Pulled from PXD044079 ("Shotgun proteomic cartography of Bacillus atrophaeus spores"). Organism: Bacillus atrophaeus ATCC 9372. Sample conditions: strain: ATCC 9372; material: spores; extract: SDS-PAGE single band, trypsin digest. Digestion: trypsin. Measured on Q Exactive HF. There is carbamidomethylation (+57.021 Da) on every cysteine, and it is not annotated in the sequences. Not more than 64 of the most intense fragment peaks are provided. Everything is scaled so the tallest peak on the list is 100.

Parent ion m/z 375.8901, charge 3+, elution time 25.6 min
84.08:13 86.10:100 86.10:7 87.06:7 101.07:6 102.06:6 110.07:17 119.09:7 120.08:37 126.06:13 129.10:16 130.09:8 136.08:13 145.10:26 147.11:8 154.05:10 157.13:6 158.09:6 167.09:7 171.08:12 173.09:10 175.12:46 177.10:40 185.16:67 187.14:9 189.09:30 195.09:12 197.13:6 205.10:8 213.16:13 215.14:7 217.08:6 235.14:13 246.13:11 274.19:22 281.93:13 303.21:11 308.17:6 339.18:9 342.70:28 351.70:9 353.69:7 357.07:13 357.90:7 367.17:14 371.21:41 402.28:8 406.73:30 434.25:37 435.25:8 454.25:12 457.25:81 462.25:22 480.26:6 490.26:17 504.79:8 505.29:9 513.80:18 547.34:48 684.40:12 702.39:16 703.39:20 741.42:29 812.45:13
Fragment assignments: 175.12 [y1 +R], 303.21 [y2 +K], 434.25 [y3 +M], 547.34 [y4 +I], 684.40 [y5 +H], 342.70 [y5++], 741.42 [y6 +G], 371.21 [y6++], 812.45 [y7 +A], 406.73 [y7++], 457.25 [y8++ +T], 513.80 [y9++ +L], 213.16 [b2 +VL], 158.09 [y1-NH3], 504.79 [y9-H2O++], 185.16 [a2], 145.10 [internal TA-CO], 167.09 [internal GH-CO], 173.09 [internal TA], 187.14 [internal LT-CO], 195.09 [internal GH], 197.13 [internal LT-H2O], 215.14 [internal LT], 308.17 [internal GHI], 367.17 [internal TAGH], 84.08 [imm K-NH3], 86.10 [imm L/I], 110.07 [imm H], 505.29 [y9-H2O++ isotope]
Possible identities:
1. VLTAGHIMKR | 0.99
Mods: none | Elemental formula: C49H88N16O12S | Monoisotopic mass: 1124.6488 Da | Error: -0.3 ppm | Share of listed intensity explained: 61% | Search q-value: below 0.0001 | Species: Bacillus atrophaeus | Order taken from the database: none